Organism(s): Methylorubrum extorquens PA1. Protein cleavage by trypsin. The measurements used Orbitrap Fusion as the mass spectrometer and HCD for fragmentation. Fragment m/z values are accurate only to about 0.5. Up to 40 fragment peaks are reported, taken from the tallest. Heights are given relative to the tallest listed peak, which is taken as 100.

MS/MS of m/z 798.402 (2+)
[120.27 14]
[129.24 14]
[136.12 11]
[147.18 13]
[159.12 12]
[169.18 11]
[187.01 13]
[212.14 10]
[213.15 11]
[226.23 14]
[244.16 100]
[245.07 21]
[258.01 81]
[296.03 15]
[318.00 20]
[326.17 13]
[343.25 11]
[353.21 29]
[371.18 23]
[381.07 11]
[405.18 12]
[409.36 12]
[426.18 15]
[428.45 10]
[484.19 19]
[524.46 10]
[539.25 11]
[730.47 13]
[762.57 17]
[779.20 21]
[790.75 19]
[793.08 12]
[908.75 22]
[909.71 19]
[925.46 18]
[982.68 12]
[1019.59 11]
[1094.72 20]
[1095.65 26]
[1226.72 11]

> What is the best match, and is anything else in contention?
EGALMWFDAFAIPK
Posterior probability: 0.99

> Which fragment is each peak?
y1 147.18; y2 244.16; y4 428.45; y9 1094.72; b2 187.01; b3 258.01; b4 371.18; y1-H2O 129.24; y2-H2O 226.23; b2-H2O 169.18; b4-H2O 353.21; b5-H2O 484.19; a4 343.25; F immonium 120.27

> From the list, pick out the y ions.
y1, y2, y4 and y9.

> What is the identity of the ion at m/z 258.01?
The m/z 258.01 peak is b3, meaning the first 3 residues (EGA), charge 1+.

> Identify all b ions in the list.
b2, b3 and b4.

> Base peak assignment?
At m/z 244.16: y2, corresponding to the last 2 residues (PK), charge 1+.